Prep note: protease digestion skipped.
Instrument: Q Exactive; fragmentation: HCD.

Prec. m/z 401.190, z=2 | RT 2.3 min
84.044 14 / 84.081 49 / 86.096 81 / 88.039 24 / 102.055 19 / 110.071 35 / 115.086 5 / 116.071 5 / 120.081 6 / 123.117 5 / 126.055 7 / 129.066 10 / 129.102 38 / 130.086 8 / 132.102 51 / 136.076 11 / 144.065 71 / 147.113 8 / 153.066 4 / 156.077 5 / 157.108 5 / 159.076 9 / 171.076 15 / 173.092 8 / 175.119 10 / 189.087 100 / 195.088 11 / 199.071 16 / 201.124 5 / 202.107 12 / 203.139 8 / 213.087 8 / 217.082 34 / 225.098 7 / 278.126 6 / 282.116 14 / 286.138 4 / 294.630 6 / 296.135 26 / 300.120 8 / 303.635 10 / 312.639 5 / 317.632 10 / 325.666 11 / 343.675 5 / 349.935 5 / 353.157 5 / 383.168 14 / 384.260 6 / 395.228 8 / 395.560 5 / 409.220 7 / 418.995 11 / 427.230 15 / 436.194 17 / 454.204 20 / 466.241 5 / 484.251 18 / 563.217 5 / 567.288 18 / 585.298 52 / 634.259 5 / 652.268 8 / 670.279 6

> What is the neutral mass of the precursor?
Using (m/z − 1.00728) × 2, the mass is 800.365 Da.

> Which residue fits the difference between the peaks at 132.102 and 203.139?
A gap of 71.037 fits alanine (A), residue mass 71.037.

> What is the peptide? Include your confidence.
- DTTGHSAL, probability 85%
- SETQHSL, probability 10%
The evidence is split between these peptides.

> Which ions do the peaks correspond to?
189.09 = a2, 86.10 = Imm-L/I, 585.30 = y6, 132.10 = y1, 110.07 = Imm-H, 217.08 = b2, 296.14 = TGH internal, 88.04 = a1, 484.25 = y5, 567.29 = y6-H2O, 199.07 = b2-H2O, 427.23 = y4, 383.17 = TGHS internal, 195.09 = GH internal, 159.08 = TG internal, 652.27 = b7-H2O, 203.14 = y2, 409.22 = y4-H2O, 225.10 = HS internal, 278.13 = TGH-H2O internal, 670.28 = b7, 466.24 = y5-H2O, 343.68 = y7 2+, 353.16 = GHSA internal

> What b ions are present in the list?
b2 and b7.

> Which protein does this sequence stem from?
Ankycorbin (RAI14, Q9P0K7), residues 83 to 90.

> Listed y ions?
y1, y2, y4, y5, y6 and y7.